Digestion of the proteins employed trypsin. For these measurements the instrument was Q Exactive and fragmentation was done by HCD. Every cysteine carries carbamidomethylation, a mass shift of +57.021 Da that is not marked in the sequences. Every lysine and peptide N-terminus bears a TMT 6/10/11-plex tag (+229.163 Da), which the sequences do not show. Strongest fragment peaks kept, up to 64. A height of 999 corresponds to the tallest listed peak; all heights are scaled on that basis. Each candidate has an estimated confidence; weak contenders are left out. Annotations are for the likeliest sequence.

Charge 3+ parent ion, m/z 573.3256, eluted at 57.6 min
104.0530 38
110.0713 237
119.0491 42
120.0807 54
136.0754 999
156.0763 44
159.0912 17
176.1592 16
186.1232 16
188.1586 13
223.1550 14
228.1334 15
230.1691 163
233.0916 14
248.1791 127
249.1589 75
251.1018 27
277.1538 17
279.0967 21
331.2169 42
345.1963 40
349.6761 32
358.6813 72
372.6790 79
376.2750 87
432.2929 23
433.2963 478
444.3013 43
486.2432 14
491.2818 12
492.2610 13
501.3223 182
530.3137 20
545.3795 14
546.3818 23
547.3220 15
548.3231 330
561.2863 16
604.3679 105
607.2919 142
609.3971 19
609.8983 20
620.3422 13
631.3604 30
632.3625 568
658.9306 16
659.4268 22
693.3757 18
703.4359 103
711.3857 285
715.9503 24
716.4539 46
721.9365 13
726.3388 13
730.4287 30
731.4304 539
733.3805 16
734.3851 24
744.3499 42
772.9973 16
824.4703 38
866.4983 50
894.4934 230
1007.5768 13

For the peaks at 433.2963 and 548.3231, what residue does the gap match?
For a gap of 115.0268, the match is aspartate (D), with residue mass 115.0269.

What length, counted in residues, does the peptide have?
Its length is 11 residues.

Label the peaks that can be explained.
ion	m/z
y1 +K	376.2750
y2 +G	433.2963
y3 +D	548.3231
y4 +Y	711.3857
y5 +I	824.4703
b1 +T	331.2169
b2 +L	444.3013
b3 +G	501.3223
b4 +M	632.3625
b5 +V	731.4304
b6 +Y	894.4934
b7 +I	1007.5768
y3-H2O	530.3137
y4-H2O	693.3757
a4	604.3679
a5	703.4359
a6	866.4983
int. YI-CO	249.1589
int. YD-CO	251.1018
int. YI	277.1538
int. YD	279.0967
imm(M)	104.0530
imm(Y)	136.0754
intact tag	230.1691

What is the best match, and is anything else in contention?
1. TLGMVYIYDGK (99%)

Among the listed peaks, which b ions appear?
b1, b2, b3, b4, b5, b6 and b7.

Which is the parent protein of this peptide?
Integrin alpha-V (ITGAV, P06756), residues 279 to 289.

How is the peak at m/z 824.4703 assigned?
Peak at m/z 824.4703, assigned y5: the last 5 residues (IYDGK), charge 1+.